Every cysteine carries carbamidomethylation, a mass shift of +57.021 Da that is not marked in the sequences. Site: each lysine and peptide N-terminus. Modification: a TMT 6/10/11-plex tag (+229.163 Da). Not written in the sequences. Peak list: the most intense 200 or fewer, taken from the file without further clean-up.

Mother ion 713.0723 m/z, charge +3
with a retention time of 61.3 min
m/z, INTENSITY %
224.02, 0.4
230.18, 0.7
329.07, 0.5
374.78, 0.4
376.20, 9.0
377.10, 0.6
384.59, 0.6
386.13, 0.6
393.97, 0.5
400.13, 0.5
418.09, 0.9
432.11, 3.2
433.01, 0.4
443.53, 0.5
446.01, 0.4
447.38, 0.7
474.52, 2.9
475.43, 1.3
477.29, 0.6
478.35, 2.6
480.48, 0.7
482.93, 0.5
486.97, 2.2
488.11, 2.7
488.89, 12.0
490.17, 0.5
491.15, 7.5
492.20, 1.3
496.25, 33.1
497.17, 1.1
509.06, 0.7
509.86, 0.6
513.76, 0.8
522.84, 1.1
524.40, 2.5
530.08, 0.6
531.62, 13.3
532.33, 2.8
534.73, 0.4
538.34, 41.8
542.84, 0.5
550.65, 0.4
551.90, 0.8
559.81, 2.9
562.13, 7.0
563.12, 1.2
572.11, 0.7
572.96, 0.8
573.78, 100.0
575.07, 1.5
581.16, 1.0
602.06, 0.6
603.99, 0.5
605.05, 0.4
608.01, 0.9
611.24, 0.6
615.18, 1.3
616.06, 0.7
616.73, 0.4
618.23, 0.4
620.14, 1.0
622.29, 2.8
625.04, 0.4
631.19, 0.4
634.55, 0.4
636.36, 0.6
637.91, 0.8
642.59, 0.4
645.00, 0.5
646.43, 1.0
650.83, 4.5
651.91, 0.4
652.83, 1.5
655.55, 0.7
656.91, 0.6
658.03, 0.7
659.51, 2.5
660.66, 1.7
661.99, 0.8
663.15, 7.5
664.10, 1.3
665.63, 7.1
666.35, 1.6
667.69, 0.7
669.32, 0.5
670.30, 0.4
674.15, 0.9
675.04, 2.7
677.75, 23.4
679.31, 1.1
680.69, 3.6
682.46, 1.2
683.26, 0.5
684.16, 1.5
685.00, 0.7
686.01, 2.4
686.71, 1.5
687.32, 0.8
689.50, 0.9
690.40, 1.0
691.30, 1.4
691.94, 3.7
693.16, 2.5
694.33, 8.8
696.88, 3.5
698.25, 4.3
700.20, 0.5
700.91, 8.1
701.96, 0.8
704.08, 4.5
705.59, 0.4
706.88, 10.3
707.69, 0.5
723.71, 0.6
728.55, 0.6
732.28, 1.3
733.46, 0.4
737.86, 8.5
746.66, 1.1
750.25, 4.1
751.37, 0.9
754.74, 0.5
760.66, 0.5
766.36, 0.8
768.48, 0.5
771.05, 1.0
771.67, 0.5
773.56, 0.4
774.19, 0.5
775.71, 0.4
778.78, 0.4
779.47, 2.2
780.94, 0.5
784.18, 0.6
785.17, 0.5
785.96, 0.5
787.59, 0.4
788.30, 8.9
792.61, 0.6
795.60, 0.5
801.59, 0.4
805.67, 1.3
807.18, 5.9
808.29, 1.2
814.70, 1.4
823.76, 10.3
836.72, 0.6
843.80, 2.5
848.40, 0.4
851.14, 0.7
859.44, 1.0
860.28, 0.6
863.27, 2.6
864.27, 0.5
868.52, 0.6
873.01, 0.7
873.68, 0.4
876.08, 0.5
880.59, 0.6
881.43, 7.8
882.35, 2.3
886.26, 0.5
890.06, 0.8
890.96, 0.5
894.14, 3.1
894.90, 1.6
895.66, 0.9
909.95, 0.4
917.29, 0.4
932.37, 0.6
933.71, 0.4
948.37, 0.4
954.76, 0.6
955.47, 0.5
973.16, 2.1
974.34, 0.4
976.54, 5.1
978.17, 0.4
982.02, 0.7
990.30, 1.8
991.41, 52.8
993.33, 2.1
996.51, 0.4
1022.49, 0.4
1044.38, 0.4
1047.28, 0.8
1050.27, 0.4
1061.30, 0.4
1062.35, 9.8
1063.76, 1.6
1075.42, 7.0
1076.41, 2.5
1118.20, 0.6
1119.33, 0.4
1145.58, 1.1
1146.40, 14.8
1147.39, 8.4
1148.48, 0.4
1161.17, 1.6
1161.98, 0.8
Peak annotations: 376.20 [y(1)], 491.15 [y(2)], 562.13 [y(3)], 663.15 [y(4)], 750.25 [y(5)], 807.18 [y(6)], 894.14 [y(7)], 991.41 [y(8)], 496.25 [y(8) 2+], 1062.35 [y(9)], 531.62 [y(9) 2+], 863.27 [b(6)], 432.11 [b(6) 2+], 976.54 [b(7)], 488.89 [b(7) 2+], 1075.42 [b(8)], 538.34 [b(8) 2+], 1146.40 [b(9)], 573.78 [b(9) 2+], 622.29 [b(10) 2+], 665.63 [b(11) 2+], 694.33 [b(12) 2+], 737.86 [b(13) 2+], 788.30 [b(14) 2+], 881.43 [b(16) 2+], 823.76 [b(15) 2+ or y(15)-H2O 2+], 706.88 [precursor-H2O 3+], 377.10 [y(1) M+1], 492.20 [y(2) M+1], 563.12 [y(3) M+1], 664.10 [y(4) M+1], 751.37 [y(5) M+1], 808.29 [y(6) M+1], 864.27 [b(6) M+1], 1076.41 [b(8) M+1], 1147.39 [b(9) M+1]
Top hit: RSGVAYIVAPSGSTADK (very strong, 99%)
PTMs: only the fixed ones
Bond coverage: 11 of 16
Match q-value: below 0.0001
From protein: Bifunctional purine biosynthesis protein ATIC (Atic, Q9CWJ9)
Protein positions: 553-569
Residues whose order the peaks leave open: R1-Y6

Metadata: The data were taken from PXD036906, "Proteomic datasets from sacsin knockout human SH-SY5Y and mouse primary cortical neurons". The sample under study is from Mus musculus. Digested with trypsin. Method used for fragmentation: CID. The fragment scans are low resolution (about ±0.5 m/z).